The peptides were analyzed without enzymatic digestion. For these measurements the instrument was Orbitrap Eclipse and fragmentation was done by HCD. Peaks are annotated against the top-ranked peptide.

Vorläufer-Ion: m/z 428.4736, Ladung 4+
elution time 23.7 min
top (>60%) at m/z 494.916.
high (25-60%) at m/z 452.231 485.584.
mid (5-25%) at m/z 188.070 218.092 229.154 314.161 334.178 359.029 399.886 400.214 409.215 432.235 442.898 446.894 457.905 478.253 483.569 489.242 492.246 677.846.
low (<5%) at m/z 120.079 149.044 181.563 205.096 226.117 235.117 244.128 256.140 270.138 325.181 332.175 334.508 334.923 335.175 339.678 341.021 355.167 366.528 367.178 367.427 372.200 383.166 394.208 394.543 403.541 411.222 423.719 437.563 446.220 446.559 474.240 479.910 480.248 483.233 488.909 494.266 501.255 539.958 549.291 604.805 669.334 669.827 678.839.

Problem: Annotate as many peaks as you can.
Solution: y2 +PL at 229.154; b3 +[Gln->pyro-Glu]-QRD at 383.166; b4++ +R at 270.138; b7++ +PAR at 432.235; b8+++ +H at 334.178; b9++ +P at 549.291; b9+++ at 366.528; b10+++ +Q at 409.215; b11++ +E at 677.846; b11+++ at 452.231; b12+++ +Q at 494.916; b7-NH3++ at 423.719; b8-NH3++ at 492.246; b10-NH3++ at 604.805; b11-NH3++ at 669.334; int(PQ) at 226.117; int(HP) at 235.117

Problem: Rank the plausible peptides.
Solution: [Gln->pyro-Glu]-QRDRPARHPQEQPL [99%]

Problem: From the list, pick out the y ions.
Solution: y2.

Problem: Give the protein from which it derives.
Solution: Proline-rich protein 4 (PRR4, Q16378), residues 120 to 133.